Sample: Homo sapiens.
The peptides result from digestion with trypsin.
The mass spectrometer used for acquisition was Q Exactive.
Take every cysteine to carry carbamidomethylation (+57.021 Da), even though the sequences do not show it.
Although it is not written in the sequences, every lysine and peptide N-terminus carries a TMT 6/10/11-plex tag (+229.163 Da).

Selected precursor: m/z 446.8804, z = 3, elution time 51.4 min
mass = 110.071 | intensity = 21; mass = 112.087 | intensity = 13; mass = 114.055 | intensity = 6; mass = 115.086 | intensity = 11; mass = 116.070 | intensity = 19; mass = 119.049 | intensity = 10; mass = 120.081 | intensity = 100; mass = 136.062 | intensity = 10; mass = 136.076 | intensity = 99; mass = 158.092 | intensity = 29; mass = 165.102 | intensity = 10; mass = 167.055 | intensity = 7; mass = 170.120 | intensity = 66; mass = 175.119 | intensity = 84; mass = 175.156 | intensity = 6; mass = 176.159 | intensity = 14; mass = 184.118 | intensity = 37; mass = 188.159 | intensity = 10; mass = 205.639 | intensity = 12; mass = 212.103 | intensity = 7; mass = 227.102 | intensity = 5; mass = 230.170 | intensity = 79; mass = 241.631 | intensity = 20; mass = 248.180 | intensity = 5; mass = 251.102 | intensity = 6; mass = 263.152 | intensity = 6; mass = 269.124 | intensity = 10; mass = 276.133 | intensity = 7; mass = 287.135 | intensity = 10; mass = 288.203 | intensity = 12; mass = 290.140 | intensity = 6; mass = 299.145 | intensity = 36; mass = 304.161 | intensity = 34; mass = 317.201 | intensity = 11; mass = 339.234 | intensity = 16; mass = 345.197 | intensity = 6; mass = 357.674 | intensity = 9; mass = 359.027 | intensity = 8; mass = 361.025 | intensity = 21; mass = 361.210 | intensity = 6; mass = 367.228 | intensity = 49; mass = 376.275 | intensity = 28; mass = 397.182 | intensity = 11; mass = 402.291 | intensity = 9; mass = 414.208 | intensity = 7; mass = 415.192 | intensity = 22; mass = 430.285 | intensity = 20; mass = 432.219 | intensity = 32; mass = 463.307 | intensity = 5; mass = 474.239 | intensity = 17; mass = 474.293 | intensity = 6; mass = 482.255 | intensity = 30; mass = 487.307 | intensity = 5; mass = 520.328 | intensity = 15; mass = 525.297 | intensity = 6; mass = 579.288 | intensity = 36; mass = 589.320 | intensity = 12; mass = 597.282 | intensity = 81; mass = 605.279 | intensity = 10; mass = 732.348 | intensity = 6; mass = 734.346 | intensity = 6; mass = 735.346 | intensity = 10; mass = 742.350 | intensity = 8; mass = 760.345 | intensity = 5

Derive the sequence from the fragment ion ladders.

The precursor at m/z 446.8804, charge 3+, has a neutral mass of 1337.619 Da.

Reading from the C-terminal end, the y series starts at water plus a proton (19.018):
y1 175.119: +156.101 = R
y2 304.161: +129.042 = E
y3 432.219: +128.058 = Q
y4 579.288: +147.069 = F
y5 742.350: +163.062 = Y
From: last y ion; to: whole peptide (MH+); difference: 596.28 = a stretch that the mass alone does not identify

b ions read from the N-terminal end; the starting point is a proton (1.007):
b1 367.228: +366.221 = H with the terminal +229.16
b2 482.255: +115.027 = D
b3 597.282: +115.027 = D
b4 760.345: +163.063 = Y

Peptide match HDDYFQER; calc. mass 1337.620 Da.

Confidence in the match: 99%
Ion assignments:
imm F 120.081
imm Y 136.076
y1 175.119
b3 597.282
cleaved tag 230.170
b1 367.228
b1(2+) 184.118
b3(2+) 299.145
y4 579.288
y2 304.161
y3 432.219
b2 482.255
y1-NH3 158.092
y3-NH3 415.192
imm H 110.071
b2(2+) 241.631
a1 339.234
imm R-NH3 112.087
y2-NH3 287.135
y5 742.350
FQ internal 276.133
y3-H2O 414.208
a4 732.348
b3-H2O(2+) 290.140
b4 760.345